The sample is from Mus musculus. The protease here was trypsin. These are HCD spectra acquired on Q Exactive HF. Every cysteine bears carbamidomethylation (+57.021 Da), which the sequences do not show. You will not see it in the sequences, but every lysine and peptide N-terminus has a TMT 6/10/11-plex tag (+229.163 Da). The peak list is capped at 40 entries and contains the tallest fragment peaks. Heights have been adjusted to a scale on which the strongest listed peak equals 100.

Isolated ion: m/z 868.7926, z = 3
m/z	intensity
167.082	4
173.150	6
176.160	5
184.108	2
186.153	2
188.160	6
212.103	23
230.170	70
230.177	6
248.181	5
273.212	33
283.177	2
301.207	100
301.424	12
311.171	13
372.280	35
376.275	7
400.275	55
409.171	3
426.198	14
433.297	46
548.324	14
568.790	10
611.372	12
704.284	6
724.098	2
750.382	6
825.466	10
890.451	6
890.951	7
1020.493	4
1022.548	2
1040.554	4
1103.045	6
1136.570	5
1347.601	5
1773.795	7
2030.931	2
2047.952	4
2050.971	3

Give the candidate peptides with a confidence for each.
AVPNVDAGSIISDTERSDDGK, confident, 99%

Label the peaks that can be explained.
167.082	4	?
173.150	6	?
176.160	5	?
184.108	2	int(PN-CO)
186.153	2	?
188.160	6	?
212.103	23	int(PN)
230.170	70	cleaved tag
230.177	6	?
248.181	5	?
273.212	33	a1
283.177	2	?
301.207	100	b1
301.424	12	?
311.171	13	int(VPN)
372.280	35	a2
376.275	7	y1
400.275	55	b2
409.171	3	?
426.198	14	int(PNVD)
433.297	46	y2
548.324	14	y3
568.790	10	y8^2+
611.372	12	b4
704.284	6	?
724.098	2	?
750.382	6	y5
825.466	10	b6
890.451	6	y15^2+
890.951	7	y15^2+ iso1
1020.493	4	?
1022.548	2	b9-H2O
1040.554	4	b9
1103.045	6	y19^2+
1136.570	5	y8
1347.601	5	?
1773.795	7	?
2030.931	2	?
2047.952	4	?
2050.971	3	?

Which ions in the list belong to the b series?
b1, b2, b4, b6 and b9.

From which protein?
Neurobeachin (Nbea, Q9EPN1), residues 1241 to 1261.